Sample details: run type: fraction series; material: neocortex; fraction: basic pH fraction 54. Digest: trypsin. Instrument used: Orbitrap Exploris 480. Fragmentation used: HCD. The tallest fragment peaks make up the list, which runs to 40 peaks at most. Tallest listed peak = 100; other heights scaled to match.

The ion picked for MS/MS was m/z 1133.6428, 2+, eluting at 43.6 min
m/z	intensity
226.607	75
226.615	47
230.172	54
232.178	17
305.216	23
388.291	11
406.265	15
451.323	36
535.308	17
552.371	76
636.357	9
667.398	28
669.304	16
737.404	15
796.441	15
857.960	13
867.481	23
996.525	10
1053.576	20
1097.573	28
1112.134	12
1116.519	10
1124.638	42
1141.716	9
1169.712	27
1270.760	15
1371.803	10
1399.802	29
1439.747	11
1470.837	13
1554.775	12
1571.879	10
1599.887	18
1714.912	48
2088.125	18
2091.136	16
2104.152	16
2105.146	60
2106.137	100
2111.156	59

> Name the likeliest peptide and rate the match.
[TMTpro]-TETTK[TMTpro]TEAEDTK[TMTpro] (very strong)

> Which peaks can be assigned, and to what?
mz,ion
305.216,cleaved tag
406.265,b1
451.323,y1
535.308,b2
552.371,y2
636.357,b3
667.398,y3
737.404,b4
796.441,y4
857.960,b10^2
867.481,y5
996.525,y6
1097.573,y7
1124.638,parent-18^2
1141.716,a5
1169.712,b5
1270.760,b6
1371.803,a7
1399.802,b7
1470.837,b8
1571.879,a9
1599.887,b9
1714.912,b10